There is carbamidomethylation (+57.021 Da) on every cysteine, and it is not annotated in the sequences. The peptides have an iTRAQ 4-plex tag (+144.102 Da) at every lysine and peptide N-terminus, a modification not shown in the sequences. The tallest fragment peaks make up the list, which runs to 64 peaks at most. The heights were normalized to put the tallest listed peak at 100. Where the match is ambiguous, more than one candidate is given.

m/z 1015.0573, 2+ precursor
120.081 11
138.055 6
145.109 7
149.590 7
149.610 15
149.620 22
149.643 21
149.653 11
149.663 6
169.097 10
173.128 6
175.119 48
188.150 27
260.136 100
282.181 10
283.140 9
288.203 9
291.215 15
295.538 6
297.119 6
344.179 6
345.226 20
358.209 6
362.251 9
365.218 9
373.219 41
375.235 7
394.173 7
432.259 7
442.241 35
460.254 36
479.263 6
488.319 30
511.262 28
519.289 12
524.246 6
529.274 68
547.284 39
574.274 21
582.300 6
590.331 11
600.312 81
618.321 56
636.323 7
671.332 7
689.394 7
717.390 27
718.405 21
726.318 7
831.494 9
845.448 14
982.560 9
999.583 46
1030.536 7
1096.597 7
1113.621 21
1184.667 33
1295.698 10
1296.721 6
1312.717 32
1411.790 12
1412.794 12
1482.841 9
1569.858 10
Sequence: DISSAVQANPALTELSLR
Certainty: 99%
Calculated monoisotopic mass: 2028.0973 Da
Matched intensity: 76%
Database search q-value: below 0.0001
Organism: Mus musculus
Precursor neutral mass: 2028.100 Da
Annotated peaks: y1 (175.12); y2 (288.20); y3 (375.24); y4 (488.32); y6 (718.41); y7 (831.49); y9 (999.58); y10 (1113.62); y11 (1184.67); y12 (1312.72); y13 (1411.79); y15 (1569.86); b1 (260.14); b2 (373.22); b3 (460.25); b4 (547.28); b5 (618.32); b6 (717.39); b7 (845.45); b9 (1030.54); y3-NH3 (358.21); y9-NH3 (982.56); y10-NH3 (1096.60); y12-NH3 (1295.70); b3-H2O (442.24); b4-H2O (529.27); b5-H2O (600.31); a2 (345.23); a3 (432.26); a4 (519.29); a5 (590.33); a6 (689.39); internal PA (169.10); internal PAL (282.18); internal ANP (283.14); internal LTE (344.18); tag ion (145.11); y13 iso1 (1412.79)

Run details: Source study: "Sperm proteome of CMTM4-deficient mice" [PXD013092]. The sample originates from Mus musculus. Conditions of this sample: material: sperm; itraq mix: Cmtm4 knockout and wild type. Digestion protease: trypsin. The mass spectrometer was Q Exactive.